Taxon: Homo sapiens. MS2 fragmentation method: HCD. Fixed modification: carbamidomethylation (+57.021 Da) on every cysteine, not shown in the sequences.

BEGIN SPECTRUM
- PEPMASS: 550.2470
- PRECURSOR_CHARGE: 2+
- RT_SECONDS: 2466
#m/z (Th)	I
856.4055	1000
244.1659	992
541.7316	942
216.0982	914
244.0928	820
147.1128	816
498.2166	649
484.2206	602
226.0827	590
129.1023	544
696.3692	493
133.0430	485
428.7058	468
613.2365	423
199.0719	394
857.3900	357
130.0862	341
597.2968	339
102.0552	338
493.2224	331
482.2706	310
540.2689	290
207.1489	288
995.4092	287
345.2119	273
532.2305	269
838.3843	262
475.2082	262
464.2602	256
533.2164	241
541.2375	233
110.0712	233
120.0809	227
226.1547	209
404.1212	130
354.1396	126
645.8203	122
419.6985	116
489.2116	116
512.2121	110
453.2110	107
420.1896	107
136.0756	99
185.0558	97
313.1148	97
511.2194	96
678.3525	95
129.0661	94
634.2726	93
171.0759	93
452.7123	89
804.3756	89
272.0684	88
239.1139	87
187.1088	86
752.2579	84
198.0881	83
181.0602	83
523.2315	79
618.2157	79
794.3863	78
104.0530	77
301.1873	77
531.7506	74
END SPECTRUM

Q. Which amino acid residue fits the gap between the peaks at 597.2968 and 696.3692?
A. Observed 99.0724, residue mass 99.0684, matched to valine (V).

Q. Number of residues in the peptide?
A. The peptide is 9 residues long.

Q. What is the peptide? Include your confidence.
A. NECVDHTPK, firm

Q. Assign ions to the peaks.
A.
y7 856.4055
y2 244.1659
prec-NH3 2+ 541.7316
a2 216.0982
b2 244.0928
y1 147.1128
y8-H2O 2+ 484.2206
b2-H2O 226.0827
y1-H2O 129.1023
y6 696.3692
Imm-C(cam) 133.0430
y7 2+ 428.7058
y1-NH3 130.0862
y5 597.2968
Imm-E 102.0552
y8 2+ 493.2224
y4 482.2706
y3 345.2119
y7-H2O 838.3843
y4-H2O 464.2602
prec-H2O 2+ 541.2375
Imm-H 110.0712
y2-H2O 226.1547
b3 404.1212
int(DHT) 354.1396
y7-H2O 2+ 419.6985
int(VDHT) 453.2110
y7-NH3 2+ 420.1896
y6-H2O 678.3525
int(HT) 239.1139
b5 618.2157

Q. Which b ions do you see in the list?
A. b2, b3 and b5.

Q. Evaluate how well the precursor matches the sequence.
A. The error is +2.8 ppm, given a calculated m/z of 550.2455.

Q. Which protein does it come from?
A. Glutathione S-transferase omega-1 (GSTO1, P78417), residues 190 to 198.

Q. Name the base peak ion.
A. The ion at m/z 856.4055 is y7, corresponding to the last 7 residues (CVDHTPK), charge 1+.